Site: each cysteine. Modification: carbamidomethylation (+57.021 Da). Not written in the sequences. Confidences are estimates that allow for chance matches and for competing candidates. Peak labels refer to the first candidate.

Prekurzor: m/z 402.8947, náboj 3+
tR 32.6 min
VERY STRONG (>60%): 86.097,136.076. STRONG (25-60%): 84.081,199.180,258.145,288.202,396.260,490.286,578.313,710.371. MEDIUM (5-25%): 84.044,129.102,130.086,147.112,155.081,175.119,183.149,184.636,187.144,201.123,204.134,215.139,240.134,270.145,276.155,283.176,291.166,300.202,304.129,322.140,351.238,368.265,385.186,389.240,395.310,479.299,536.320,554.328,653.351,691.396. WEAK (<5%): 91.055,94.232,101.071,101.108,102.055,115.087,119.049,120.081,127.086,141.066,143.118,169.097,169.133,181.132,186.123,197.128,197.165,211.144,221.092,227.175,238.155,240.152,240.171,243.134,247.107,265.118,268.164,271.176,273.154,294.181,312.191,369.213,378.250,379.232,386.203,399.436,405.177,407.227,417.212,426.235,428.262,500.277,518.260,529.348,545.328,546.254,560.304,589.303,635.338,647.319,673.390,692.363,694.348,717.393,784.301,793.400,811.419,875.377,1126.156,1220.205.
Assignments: 147.112 -> y1, 276.155 -> y2, 389.240 -> y3, 490.286 -> y4, 653.351 -> y5, 710.371 -> y6, 811.419 -> y7, 186.123 -> b2, 283.176 -> b3, 396.260 -> b4, 554.328 -> b6, 717.393 -> b7, 129.102 -> y1-H2O, 130.086 -> y1-NH3, 258.145 -> y2-H2O, 635.338 -> y5-H2O, 692.363 -> y6-H2O, 793.400 -> y7-H2O, 169.097 -> b2-NH3, 378.250 -> b4-H2O, 379.232 -> b4-NH3, 479.299 -> b5-H2O, 240.152 -> b5-H2O++, 536.320 -> b6-H2O, 101.108 -> a1, 368.265 -> a4, 127.086 -> int. GP-CO, 155.081 -> int. GP, 183.149 -> int. PI-CO, 187.144 -> int. IT-CO, 197.128 -> int. IT-H2O, 211.144 -> int. PI, 215.139 -> int. IT, 221.092 -> int. GY, 243.134 -> int. IE, 247.107 -> int. YT-H2O, 265.118 -> int. YT, 268.164 -> int. GPI, 294.181 -> int. PIT-H2O, 304.129 -> int. TGY-H2O, 312.191 -> int. PIT, 322.140 -> int. TGY, 369.213 -> int. GPIT, 84.044 -> E-H2O immonium, 84.081 -> K-NH3 immonium, 86.097 -> L/I immonium, 102.055 -> E immonium, 136.076 -> Y immonium
Best hit: KGPITGYTIEK (prob. 99%)
Elemental formula: C55H91N13O17
Theoretical neutral mass: 1205.6656 Da
Intensity explained: 65%
Cleavages seen: 9 of 10

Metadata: In terms of species, the sample is from Schistosoma mansoni. Sample conditions: material: esophageal fragment of adult worm; time: adult, 45 days after mouse infection. The protease here was trypsin. MS/MS acquired on Q Exactive HF.